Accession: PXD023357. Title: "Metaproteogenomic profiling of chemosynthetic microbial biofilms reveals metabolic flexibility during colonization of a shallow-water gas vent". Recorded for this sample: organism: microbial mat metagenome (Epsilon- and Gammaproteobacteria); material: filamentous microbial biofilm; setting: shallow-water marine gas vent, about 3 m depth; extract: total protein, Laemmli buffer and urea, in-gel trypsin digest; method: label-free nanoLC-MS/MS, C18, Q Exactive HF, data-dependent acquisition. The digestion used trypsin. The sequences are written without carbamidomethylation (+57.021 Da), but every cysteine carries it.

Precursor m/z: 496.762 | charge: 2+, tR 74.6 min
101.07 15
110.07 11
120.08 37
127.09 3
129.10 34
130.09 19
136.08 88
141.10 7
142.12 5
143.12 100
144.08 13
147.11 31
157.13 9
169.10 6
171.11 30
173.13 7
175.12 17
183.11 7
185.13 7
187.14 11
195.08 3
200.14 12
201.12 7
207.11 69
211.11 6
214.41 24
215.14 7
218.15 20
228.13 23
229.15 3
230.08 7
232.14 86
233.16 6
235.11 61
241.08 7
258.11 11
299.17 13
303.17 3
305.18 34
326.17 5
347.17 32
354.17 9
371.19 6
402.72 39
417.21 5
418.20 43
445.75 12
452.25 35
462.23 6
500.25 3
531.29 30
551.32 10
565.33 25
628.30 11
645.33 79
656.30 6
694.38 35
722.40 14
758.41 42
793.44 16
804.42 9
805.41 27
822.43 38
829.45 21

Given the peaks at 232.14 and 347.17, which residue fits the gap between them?
Between the peaks lies a gap of 115.03, matching asparagine (N) with deamidation, for which the residue mass is 115.03.

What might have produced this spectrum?
YAINLAN(deam)GR
Confidence: near certain, 99%
Other candidates: none close

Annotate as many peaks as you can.
ion	m/z
y1 +R	175.12
y2 +G	232.14
y3 +N(deam)	347.17
y4 +A	418.20
y5 +L	531.29
y6 +N	645.33
y7 +I	758.41
y8 +A	829.45
b2 +YA	235.11
b4 +IN	462.23
y6-NH3	628.30
a2	207.11
int(AI-CO)	157.13
int(AI)	185.13
int(IN-CO)	200.14
int(IN)	228.13
int(AIN)	299.17
imm Y	136.08

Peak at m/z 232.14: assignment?
The ion at m/z 232.14 is y2, corresponding to the last 2 residues (GR), charge 1+.